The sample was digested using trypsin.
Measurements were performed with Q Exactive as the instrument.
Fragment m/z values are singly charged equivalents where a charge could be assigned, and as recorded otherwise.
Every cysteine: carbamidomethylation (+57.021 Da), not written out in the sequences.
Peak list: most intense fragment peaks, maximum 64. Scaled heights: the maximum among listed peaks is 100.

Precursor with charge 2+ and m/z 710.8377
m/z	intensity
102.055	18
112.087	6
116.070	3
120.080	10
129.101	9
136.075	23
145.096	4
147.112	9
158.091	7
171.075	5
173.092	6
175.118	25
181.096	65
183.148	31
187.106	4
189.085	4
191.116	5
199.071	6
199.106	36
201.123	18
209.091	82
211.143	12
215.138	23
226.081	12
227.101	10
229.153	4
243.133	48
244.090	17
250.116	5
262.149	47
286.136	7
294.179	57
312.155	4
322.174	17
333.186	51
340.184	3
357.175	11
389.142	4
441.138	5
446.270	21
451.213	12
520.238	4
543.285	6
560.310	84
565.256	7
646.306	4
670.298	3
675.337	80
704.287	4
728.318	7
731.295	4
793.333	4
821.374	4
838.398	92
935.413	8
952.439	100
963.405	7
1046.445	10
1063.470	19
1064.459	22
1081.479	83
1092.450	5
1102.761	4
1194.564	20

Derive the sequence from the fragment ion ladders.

Converting the precursor at m/z 710.8377 (2+) to neutral mass gives 1419.661 Da.

The y-ion series, read from the C-terminus, with a start of 19.018 (water plus a proton):
y1 175.118: +156.100 = R
y2 262.149: +87.031 = S
y3 333.186: +71.037 = A
y4 446.270: +113.084 = L/I
y5 560.310: +114.040 = N
y6 675.337: +115.027 = D
y7 838.398: +163.061 = Y
y8 952.439: +114.041 = N
y9 1081.479: +129.040 = E
y10 1194.564: +113.085 = L/I
Whole peptide (MH+) minus the last y ion: 226.10 = a gap, perhaps E + P

b ladder from the N-terminus, baseline proton = 1.007:
b2 227.101: +226.094 = a gap, perhaps E + P
b3 340.184: +113.083 = L/I

Sequence with mass gaps: {226.094}LENYDNLASR. Leu and Ile weigh the same, so both are written L.

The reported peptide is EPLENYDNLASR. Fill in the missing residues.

Gap 226.094 -> EP (226.095)
The peptide's calculated mass is 1419.663 Da.

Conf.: 0.99
Ions assigned: 175.118: y1, 262.149: y2, 333.186: y3, 446.270: y4, 560.310: y5, 675.337: y6, 838.398: y7, 952.439: y8, 1081.479: y9, 1194.564: y10, 646.306: y11 2+, 227.101: b2, 340.184: b3, 158.091: y1-NH3, 543.285: y5-NH3, 821.374: y7-NH3, 935.413: y8-NH3, 1063.470: y9-H2O, 1064.459: y9-NH3, 209.091: b2-H2O, 322.174: b3-H2O, 451.213: b4-H2O, 565.256: b5-H2O, 728.318: b6-H2O, 102.055: a1, 199.106: a2, 183.148: int. PL-CO, 211.143: int. PL, 215.138: int. LE-CO, 226.081: int. EN-H2O, 243.133: int. LE, 244.090: int. EN, 357.175: int. LEN, 520.238: int. LENY, 112.087: imm(R-NH3), 136.075: imm(Y)